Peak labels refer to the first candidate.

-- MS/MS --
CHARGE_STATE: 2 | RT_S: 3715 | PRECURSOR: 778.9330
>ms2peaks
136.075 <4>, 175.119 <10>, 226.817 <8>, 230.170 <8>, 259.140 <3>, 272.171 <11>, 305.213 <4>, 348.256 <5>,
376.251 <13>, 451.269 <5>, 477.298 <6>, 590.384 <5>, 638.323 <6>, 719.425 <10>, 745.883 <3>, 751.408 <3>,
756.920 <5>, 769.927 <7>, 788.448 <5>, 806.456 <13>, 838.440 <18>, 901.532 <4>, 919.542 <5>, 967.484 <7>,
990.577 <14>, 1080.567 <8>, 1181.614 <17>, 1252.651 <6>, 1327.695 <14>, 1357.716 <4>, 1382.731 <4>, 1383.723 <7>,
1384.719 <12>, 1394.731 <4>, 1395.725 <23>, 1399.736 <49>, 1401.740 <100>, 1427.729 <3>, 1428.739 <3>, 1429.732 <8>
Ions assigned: 175.119 = y1; 638.323 = y5; 751.408 = y6; 838.440 = y7; 967.484 = y8; 1080.567 = y9; 1181.614 = y10; 376.251 = b1; 477.298 = b2; 590.384 = b3; 719.425 = b4; 806.456 = b5; 919.542 = b6; 990.577 = b7; 259.140 = y2-NH3; 788.448 = b5-H2O; 901.532 = b6-H2O; 348.256 = a1; 769.927 = precursor-H2O++; 136.075 = immonium Y; 305.213 = cleaved tag
Sequence: (tmtpro)-ATLESIAYQTR (confidence 99%)
Modifications: a TMTpro tag on the N-terminus
Calculated monoisotopic mass: 1555.8531 Da
Intensity explained: 38%
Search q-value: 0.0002
Neutral mass: 1555.851 Da
Residues whose order the peaks leave open: Y8-T10

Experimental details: Cleaved with trypsin. Tandem mass spectra were obtained on Orbitrap Fusion Lumos.